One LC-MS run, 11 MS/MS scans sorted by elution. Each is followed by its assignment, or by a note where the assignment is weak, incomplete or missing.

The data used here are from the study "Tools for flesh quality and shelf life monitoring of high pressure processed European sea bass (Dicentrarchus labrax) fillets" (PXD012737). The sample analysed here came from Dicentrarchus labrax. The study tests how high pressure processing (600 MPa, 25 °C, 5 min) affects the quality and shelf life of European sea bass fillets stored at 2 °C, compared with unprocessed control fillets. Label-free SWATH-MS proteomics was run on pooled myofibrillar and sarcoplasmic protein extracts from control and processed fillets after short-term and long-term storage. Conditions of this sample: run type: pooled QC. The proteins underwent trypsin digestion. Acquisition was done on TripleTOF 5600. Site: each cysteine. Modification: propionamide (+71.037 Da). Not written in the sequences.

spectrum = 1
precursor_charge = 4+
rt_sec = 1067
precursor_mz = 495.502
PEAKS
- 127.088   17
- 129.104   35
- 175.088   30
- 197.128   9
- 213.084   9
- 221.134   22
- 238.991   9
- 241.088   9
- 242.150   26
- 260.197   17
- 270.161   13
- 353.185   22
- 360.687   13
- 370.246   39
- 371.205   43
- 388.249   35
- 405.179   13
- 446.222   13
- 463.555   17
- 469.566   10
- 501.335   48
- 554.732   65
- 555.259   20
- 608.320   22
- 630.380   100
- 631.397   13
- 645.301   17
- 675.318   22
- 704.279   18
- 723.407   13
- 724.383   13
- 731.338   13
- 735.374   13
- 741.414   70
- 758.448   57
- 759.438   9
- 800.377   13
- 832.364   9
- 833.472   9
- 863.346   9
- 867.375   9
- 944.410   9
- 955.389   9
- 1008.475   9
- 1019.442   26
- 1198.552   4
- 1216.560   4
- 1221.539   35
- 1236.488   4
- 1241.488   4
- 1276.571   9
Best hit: AMKDEEKM[Oxidation]ELQEIQLK
Certainty: 0.80
Next best: AM[Oxidation]KDEEKMELQEIQLK (0.10)
Peaks accounted for (top candidate):
- y5+, 630.380
- y6-NH3+, 741.414
- b9++, 554.732
- y6+, 758.448
- y4+, 501.335
- y6-NH3++, 371.205
- y3+, 388.249
- b10+, 1221.539
- a2+, 175.088
- internal-LQ, 242.150
- b11++, 675.318
- b6+, 704.279
- y2+, 260.197
- internal-EKM[Oxidation], 405.179

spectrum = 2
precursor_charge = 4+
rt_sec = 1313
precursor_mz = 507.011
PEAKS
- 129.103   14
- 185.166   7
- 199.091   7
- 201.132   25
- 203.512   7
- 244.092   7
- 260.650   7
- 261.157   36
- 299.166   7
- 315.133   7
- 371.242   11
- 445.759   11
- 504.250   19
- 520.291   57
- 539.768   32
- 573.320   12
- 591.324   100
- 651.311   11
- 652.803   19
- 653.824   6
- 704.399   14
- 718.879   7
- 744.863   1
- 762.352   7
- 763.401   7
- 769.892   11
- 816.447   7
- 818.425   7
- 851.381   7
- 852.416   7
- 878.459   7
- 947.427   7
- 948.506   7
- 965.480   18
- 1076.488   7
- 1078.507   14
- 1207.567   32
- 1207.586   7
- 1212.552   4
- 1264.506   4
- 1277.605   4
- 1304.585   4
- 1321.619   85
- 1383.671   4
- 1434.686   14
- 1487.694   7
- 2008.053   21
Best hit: DLQHRLDEAENLAMKGGK
Certainty: 0.90
Mods: none
Monoisotopic mass: 2024.0109 Da
Peaks accounted for:
- y6+, 591.324
- b11+, 1321.619
- y5+, 520.291
- y3+, 261.157
- b9++, 539.768
- b10+, 1207.567
- b11-NH3++, 652.803
- b8++, 504.250
- y1-H2O+, 129.103
- b9+, 1078.507
- b12+, 1434.686
- y7+, 704.399
- y4-H2O+, 371.242
- y5++, 260.650
- internal-EN, 244.092
- b7+, 878.459
- b11-NH3+, 1304.585
- b13-NH3++, 744.863

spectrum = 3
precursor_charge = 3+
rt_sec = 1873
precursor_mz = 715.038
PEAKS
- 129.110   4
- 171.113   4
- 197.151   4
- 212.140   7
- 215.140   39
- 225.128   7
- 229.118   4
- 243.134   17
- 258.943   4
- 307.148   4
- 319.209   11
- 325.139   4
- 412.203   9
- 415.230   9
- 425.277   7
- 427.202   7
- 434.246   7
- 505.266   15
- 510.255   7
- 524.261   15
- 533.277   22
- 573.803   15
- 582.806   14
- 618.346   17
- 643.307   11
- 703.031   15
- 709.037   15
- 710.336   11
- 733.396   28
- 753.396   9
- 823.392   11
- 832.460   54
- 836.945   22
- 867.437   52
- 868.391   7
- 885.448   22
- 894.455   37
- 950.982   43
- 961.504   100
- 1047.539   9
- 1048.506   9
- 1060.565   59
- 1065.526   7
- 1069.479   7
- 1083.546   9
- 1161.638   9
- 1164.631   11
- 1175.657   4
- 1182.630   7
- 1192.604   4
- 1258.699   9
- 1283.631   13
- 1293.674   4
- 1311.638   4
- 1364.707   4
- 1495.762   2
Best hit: EILDSRGNPTVEVDLWTAK
Certainty: 0.99
Mods: none
Monoisotopic mass: 2142.0957 Da
Peaks accounted for:
- y8+, 961.504
- y9+, 1060.565
- y7+, 832.460
- b8-H2O+, 867.437
- y17++, 950.982
- a2+, 215.140
- y16++, 894.455
- y6+, 733.396
- b8+, 885.448
- b10-H2O++, 533.277
- y15++, 836.945
- b2+, 243.134
- precursor-H2O+++, 709.037
- b11-H2O++, 582.806
- b7-H2O+, 753.396
- b10+, 1083.546
- y10+, 1161.638
- b10-H2O+, 1065.526
- b11+, 1182.630
- internal-LD, 229.118
- b12+, 1311.638

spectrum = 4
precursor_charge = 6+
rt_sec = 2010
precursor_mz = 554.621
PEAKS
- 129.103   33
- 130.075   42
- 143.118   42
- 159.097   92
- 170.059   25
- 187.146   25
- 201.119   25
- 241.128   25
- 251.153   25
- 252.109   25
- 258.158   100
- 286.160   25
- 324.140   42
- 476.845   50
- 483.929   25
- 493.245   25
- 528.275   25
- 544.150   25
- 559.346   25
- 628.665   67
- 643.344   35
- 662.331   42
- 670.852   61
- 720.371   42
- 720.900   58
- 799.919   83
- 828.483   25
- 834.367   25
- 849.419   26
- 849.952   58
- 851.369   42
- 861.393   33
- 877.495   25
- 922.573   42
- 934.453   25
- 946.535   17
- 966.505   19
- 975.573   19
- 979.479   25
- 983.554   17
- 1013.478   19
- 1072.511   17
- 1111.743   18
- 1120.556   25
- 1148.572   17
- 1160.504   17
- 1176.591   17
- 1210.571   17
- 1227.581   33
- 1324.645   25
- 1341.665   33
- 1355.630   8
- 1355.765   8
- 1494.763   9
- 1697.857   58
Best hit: GIWHNENKTFLVWVNEEDHLRVISMQK
Certainty: 0.90
Mods: none
Monoisotopic mass: 3321.6717 Da
Source protein: creatine kinase (ckmb, A0A8C4FDU7)
Protein positions: 220-246
Protein's organism: Dicentrarchus labrax
Peaks accounted for:
- y15+++, 628.665
- b11++, 670.852
- y14+, 1697.857
- b12++, 720.371
- a2+, 143.118
- b11-NH3++, 662.331
- b7+, 851.369
- y1-H2O+, 129.103
- b10+, 1227.581
- y4+, 493.245
- b7-NH3+, 834.367
- b8+, 979.479
- b10-NH3+, 1210.571

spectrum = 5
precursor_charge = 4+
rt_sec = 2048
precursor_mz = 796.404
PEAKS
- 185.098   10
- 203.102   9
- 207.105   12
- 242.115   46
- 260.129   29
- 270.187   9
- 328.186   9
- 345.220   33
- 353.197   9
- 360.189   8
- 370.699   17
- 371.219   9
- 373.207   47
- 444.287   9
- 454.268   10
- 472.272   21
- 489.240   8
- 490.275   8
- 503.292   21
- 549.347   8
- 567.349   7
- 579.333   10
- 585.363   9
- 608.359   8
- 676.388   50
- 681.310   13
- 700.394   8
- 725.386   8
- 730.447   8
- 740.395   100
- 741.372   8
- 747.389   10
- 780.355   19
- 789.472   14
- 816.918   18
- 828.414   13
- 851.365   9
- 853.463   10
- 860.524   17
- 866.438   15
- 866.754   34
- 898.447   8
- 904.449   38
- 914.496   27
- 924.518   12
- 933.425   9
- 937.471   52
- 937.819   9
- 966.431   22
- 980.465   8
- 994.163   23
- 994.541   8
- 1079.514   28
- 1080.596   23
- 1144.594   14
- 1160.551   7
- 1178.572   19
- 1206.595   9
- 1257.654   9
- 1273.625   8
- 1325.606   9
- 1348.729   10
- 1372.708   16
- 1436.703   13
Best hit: TTGIVLDAGDGVTHNVPVYEGYALPHAIM[Oxidation]R
Certainty: 0.98
Mods: oxidation on M29
Monoisotopic mass: 3181.5866 Da
Peaks accounted for:
- y6+, 740.395
- y26+++, 937.471
- y6-CH4SO+, 676.388
- b4+, 373.207
- b3-H2O+, 242.115
- y25+++, 904.449
- y24+++, 866.754
- y28+++, 994.163
- y10-CH4SO+, 1080.596
- b5+, 472.272
- y14++, 816.918
- y6++, 370.699
- y12-CH4SO+, 1372.708
- y15++, 866.438
- y7-CH4SO+, 789.472
- y10+, 1144.594
- y23+++, 828.414
- y12+, 1436.703
- y8+, 924.518
- b5-H2O+, 454.268
- y20+++, 747.389
- y7+, 853.463
- y5-CH4SO+, 579.333
- b2+, 203.102
- internal-VLD, 328.186
- b6+, 585.363
- y22++, 1206.595
- y11+, 1273.625
- y4-NH3+, 489.240
- b7+, 700.394
- b6-H2O+, 567.349

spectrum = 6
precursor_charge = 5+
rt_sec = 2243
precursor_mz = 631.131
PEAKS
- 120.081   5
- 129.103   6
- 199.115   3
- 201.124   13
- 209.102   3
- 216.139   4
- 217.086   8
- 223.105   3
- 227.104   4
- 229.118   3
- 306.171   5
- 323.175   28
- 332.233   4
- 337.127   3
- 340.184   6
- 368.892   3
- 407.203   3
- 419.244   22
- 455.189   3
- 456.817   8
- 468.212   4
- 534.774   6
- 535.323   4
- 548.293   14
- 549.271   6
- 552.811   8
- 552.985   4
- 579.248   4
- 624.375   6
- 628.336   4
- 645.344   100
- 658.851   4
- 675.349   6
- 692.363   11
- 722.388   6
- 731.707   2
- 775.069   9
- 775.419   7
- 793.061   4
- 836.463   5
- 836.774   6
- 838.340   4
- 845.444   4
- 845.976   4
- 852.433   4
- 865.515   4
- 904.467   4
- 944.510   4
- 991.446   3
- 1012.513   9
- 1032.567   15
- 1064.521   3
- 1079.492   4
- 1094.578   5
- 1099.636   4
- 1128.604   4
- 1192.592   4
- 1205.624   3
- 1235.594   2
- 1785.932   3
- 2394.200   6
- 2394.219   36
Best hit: TDFSKLPDKVAIQLNDTHPAMAIPELMR
Certainty: 0.90
Mods: none
Monoisotopic mass: 3150.6206 Da
Peaks accounted for:
- y5+, 645.344
- b22+, 2394.219
- y5++, 323.175
- y3+, 419.244
- y4+, 548.293
- b6+, 692.363
- b21+++, 775.069
- b18++, 1012.513
- b18+++, 675.349
- internal-PDKVAI, 624.375
- b13++, 722.388
- imm(F), 120.081
- internal-PE, 227.104
- y10+, 1128.604
- internal-THPA, 407.203
- b16+, 1785.932

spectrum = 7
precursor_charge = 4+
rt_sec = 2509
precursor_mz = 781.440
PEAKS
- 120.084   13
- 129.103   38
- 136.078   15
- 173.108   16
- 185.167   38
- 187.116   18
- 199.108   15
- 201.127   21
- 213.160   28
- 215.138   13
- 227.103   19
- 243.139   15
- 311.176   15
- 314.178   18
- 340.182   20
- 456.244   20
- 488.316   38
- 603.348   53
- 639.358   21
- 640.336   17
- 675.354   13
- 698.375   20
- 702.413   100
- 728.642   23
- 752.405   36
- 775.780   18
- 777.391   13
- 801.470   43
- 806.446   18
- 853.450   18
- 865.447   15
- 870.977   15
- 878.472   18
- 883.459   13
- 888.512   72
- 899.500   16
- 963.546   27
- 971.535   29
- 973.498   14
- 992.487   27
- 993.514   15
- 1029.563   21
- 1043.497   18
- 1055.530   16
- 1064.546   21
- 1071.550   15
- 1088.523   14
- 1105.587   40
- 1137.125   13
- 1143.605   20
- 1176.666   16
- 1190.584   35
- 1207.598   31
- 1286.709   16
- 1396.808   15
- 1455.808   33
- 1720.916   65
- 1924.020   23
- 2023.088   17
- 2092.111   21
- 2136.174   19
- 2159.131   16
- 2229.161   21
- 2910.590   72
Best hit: VIPELNGKLTGMAFRVPTPNVSVVDLTVR
Certainty: 0.90
Mods: none
Monoisotopic mass: 3121.7322 Da
Peaks accounted for:
- y6+, 702.413
- y8+, 888.512
- y27+, 2910.590
- y5+, 603.348
- y7+, 801.470
- a2+, 185.167
- y4+, 488.316
- y27++, 1455.808
- b2+, 213.160
- y19++, 1029.563
- b20+, 2136.174
- y20+, 2159.131
- imm(F), 120.084

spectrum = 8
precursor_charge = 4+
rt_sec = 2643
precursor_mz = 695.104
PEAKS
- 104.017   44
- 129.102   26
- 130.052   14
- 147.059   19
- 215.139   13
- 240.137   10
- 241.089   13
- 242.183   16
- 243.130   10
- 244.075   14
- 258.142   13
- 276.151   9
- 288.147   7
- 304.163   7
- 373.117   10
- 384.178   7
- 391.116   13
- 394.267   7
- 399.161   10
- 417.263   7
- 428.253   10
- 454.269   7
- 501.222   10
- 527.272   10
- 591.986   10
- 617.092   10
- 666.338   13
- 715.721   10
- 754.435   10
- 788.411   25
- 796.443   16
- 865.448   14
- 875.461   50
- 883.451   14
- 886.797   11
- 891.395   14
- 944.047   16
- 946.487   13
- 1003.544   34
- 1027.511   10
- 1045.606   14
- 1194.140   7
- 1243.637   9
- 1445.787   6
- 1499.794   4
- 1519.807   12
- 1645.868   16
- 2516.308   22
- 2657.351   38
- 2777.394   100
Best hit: CSELEEELKTVTNNLKSLEAQAEK
Certainty: 0.90
Mods: only the fixed ones
Monoisotopic mass: 2776.3801 Da
Source protein: Tropomyosin 1 (tpm1, A0A8C4GV97)
Protein positions: 195-218
Protein's organism: Dicentrarchus labrax
Peaks accounted for:
- precursor+, 2777.394
- y8+, 875.461
- y9+, 1003.544
- y1-H2O+, 129.102
- y7+, 788.411
- y22+, 2516.308
- a1+, 147.059
- y21+++, 796.443
- y17++, 944.047
- y15+, 1645.868
- b2-H2O+, 244.075
- y2-H2O+, 258.142
- b3-H2O+, 373.117
- internal-ELEE, 501.222
- y16+++, 591.986
- y19+++, 715.721
- y2+, 276.151
- y21++, 1194.140
- y13+, 1445.787

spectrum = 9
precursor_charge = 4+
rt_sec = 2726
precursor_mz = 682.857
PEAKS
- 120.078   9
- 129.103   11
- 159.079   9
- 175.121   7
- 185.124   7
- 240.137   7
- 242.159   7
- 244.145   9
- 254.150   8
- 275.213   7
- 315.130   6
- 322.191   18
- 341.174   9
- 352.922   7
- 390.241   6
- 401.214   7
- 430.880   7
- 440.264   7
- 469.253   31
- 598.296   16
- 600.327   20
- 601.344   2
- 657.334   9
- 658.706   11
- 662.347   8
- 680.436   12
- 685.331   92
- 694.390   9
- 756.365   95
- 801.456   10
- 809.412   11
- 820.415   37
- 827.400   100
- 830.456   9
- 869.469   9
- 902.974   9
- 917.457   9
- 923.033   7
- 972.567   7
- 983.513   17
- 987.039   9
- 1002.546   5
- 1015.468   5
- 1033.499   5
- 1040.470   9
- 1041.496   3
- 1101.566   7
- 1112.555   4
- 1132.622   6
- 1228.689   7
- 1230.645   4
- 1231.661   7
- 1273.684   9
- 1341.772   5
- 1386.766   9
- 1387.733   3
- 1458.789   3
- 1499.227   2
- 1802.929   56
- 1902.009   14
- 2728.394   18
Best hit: SAIEKAGYPDKIIIGMDVAASEFFR
Certainty: 0.99
Mods: none
Monoisotopic mass: 2727.3942 Da
Peaks accounted for:
- y7+, 827.400
- y6+, 756.365
- y5+, 685.331
- b17+, 1802.929
- b8+, 820.415
- y3+, 469.253
- b6+, 600.327
- precursor+, 2728.394
- y2+, 322.191
- y4+, 598.296
- b18+, 1902.009
- internal-PDKIII, 680.436
- b13+, 1386.766
- b2+, 159.079
- imm(F), 120.078
- b19++, 987.039
- b12+, 1273.684
- b9+, 917.457
- b3-H2O+, 254.150
- y1+, 175.121
- b10-NH3+, 1015.468
- y9+, 1041.496

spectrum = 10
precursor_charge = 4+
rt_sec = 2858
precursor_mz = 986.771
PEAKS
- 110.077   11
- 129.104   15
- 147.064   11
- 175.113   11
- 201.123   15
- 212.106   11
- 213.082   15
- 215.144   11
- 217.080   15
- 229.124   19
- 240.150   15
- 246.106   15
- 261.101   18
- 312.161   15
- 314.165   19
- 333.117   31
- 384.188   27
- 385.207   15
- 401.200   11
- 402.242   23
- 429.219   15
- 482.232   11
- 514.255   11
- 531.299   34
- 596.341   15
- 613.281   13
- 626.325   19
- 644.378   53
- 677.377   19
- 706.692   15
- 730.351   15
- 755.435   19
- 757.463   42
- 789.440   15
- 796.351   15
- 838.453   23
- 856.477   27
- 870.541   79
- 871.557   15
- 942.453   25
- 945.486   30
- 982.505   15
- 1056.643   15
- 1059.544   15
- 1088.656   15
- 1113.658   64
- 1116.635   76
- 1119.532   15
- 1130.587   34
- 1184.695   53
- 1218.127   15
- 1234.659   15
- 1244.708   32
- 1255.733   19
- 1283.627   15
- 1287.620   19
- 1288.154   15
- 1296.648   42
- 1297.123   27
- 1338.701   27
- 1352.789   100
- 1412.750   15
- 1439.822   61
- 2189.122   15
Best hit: TLLGRDVTFLKDCVGAEVEAACASPAAGSVILLENLR
Certainty: 0.99
Mods: only the fixed ones
Monoisotopic mass: 3943.0547 Da
Source protein: Phosphoglycerate kinase (pgk1, A0A8C4IFY6)
Protein positions: 87-123
Protein's organism: Dicentrarchus labrax
Peaks accounted for:
- y13+, 1352.789
- y7+, 870.541
- b10+, 1116.635
- y10+, 1113.658
- y14+, 1439.822
- y5+, 644.378
- y11+, 1184.695
- y6+, 757.463
- b24++, 1296.648
- y4+, 531.299
- b21++, 1130.587
- b17++, 945.486
- internal-PAAGS, 384.188
- b8+, 856.477
- y3+, 402.242
- y12+, 1255.733
- b7+, 755.435
- b24-H2O++, 1287.620
- b20+, 2189.122
- internal-VT, 201.123
- b19+++, 706.692
- precursor-NH3++++, 982.505
- y9+, 1056.643
- b19++, 1059.544
- b24-NH3++, 1288.154
- y4-NH3+, 514.255

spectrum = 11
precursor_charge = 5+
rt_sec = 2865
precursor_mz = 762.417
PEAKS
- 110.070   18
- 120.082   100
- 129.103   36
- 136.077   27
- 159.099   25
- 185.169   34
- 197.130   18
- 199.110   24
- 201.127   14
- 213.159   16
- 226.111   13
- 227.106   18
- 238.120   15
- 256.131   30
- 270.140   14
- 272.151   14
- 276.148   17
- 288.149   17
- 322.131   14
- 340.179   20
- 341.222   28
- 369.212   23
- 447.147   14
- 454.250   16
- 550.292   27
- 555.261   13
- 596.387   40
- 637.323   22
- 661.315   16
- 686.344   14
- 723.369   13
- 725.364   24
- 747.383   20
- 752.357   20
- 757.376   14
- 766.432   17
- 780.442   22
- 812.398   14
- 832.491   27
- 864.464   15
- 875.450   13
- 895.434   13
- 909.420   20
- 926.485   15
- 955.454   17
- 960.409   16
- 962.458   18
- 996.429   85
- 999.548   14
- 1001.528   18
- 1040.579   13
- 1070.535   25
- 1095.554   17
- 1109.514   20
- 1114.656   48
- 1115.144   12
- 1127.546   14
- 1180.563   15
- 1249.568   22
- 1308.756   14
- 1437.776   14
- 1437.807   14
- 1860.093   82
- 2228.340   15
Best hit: HLEGISDEDIASVTLPTGIPVLLELDENLKPVKPR
Certainty: 0.90
Mods: none
Monoisotopic mass: 3807.0670 Da
Source protein: Phosphoglycerate mutase (bpgm, A0A8C4IKB8)
Protein positions: 198-232
Protein's organism: Dicentrarchus labrax
Peaks accounted for:
- b9+, 996.429
- y16+, 1860.093
- y20++, 1114.656
- y5+, 596.387
- internal-PTG, 256.131
- y14++, 832.491
- b5+, 550.292
- internal-LPTG, 369.212
- b6+, 637.323
- b12-H2O+, 1249.568
- b7+, 752.357
- b10+, 1109.514
- imm(H), 110.070
- b11+, 1180.563
- internal-PTG-H2O, 238.120
- y12+, 1437.807
- y11+, 1308.756
- b10++, 555.261